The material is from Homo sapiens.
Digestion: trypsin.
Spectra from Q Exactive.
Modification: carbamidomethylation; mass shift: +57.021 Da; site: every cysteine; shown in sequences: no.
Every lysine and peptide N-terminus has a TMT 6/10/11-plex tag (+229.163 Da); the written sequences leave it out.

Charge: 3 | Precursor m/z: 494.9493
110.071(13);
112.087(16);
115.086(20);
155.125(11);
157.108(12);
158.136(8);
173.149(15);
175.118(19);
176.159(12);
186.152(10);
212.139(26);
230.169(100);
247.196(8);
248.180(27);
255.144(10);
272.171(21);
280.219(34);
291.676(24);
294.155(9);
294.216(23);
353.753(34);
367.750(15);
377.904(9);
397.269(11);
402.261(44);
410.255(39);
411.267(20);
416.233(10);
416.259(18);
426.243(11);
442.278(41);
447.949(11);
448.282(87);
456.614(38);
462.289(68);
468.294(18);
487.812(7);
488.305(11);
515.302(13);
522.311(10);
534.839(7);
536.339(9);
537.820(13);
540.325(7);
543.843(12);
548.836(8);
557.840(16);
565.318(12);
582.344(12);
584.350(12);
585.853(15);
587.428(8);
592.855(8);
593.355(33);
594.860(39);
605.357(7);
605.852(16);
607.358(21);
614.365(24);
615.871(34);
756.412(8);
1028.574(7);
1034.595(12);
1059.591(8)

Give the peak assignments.
230.169	tag ion
462.289	p-H3PO4^3
402.261	b3-H3PO4^2
291.676	y5^2
294.216	b1^2
272.171	y2
175.118	y1
112.087	immonium R-NH3
367.750	b2^2
582.344	y5
565.318	y5-NH3
157.108	y1-H2O
255.144	y2-NH3
587.428	b1

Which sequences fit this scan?
1) KFS[Phospho]PGRPR 99%

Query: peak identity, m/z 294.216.
The signal at m/z 294.216 is annotated b1^2: the first residue (K), charge 2+.